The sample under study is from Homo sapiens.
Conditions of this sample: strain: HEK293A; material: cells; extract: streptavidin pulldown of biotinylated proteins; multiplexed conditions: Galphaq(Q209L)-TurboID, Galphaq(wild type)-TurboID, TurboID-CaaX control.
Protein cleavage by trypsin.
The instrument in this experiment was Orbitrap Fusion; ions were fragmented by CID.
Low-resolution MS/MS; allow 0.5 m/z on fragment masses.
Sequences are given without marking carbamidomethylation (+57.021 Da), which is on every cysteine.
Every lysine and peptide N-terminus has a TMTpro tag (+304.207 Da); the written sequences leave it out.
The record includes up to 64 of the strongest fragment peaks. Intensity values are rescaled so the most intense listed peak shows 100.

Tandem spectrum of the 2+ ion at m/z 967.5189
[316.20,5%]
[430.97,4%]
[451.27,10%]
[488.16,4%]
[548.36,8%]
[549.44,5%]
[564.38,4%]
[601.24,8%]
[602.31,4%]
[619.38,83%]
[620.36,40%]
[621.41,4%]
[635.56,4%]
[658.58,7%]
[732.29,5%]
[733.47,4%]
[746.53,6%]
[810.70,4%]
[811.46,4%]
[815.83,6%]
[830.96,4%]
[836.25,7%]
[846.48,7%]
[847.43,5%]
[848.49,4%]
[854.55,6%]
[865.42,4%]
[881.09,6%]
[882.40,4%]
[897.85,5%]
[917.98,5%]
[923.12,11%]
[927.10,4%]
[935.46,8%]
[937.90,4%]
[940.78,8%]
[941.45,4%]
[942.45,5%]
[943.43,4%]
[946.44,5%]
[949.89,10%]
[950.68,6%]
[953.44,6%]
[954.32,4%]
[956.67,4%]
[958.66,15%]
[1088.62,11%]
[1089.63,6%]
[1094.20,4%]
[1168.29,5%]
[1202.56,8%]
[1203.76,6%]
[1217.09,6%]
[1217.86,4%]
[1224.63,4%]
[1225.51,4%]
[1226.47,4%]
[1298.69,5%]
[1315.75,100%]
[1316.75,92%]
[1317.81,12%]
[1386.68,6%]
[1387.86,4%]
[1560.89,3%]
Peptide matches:
1. EALNQDINIPFAN(deam)GI, tentative, 40%
2. something else, tentative, 60%
Neutral mass: 1933.023 Da
Labelled peaks: [(619.38, "y(6)+"), (846.48, "y(8)+"), (1202.56, "y(11)+"), (1088.62, "b(7)+"), (1315.75, "b(9)+"), (601.24, "y(6)-H2O+"), (942.45, "y(9)-NH3+"), (958.66, "precursor-H2O++"), (620.36, "y(6)+ iso1"), (847.43, "y(8)+ iso1"), (943.43, "y(9)-NH3+ iso1"), (1089.63, "b(7)+ iso1")]